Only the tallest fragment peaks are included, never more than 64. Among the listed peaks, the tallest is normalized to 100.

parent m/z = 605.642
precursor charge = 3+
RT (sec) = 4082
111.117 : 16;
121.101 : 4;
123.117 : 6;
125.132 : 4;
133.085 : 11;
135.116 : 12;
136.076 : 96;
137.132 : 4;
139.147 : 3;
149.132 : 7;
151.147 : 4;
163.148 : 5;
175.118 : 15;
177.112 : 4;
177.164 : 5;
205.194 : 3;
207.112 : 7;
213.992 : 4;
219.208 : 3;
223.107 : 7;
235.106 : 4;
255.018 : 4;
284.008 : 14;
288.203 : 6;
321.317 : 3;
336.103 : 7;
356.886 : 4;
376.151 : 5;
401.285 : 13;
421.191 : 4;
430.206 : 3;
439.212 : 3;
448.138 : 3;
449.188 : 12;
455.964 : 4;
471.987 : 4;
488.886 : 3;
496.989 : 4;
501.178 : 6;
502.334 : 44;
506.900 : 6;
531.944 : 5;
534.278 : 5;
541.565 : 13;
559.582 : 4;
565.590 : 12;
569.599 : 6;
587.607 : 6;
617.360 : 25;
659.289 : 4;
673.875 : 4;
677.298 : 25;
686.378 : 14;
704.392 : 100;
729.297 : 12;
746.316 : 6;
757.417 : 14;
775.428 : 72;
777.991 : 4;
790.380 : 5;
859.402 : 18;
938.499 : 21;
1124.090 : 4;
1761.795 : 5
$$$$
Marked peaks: [(175.118, "y1 +R"), (288.203, "y2 +I"), (401.285, "y3 +L"), (502.334, "y4 +T"), (617.360, "y5 +D"), (704.392, "y6 +S"), (775.428, "y7 +A"), (938.499, "y8 +Y"), (449.188, "b4"), (677.298, "b6 +ID"), (790.380, "b7 +L"), (686.378, "y6-H2O"), (757.417, "y7-H2O"), (659.289, "b6-H2O"), (859.402, "b8-H2O"), (421.191, "a4"), (207.112, "int(YA-CO)"), (235.106, "int(YA)"), (336.103, "int(GMM[Oxidation])"), (376.151, "int(M[Oxidation]ID)"), (136.076, "immonium Y")]
Candidates:
1) LGMM[Oxidation]IDLSYASDTLIR, 50%
2) LGM[Oxidation]MIDLSYASDTLIR, 40%
The peaks do not settle the modification site.
From protein: Dipeptidase 3 (DPEP3, Q9H4B8)
Residues: 261-276

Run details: Taxon: Homo sapiens. Protease used: trypsin. Which fragmentation method? HCD.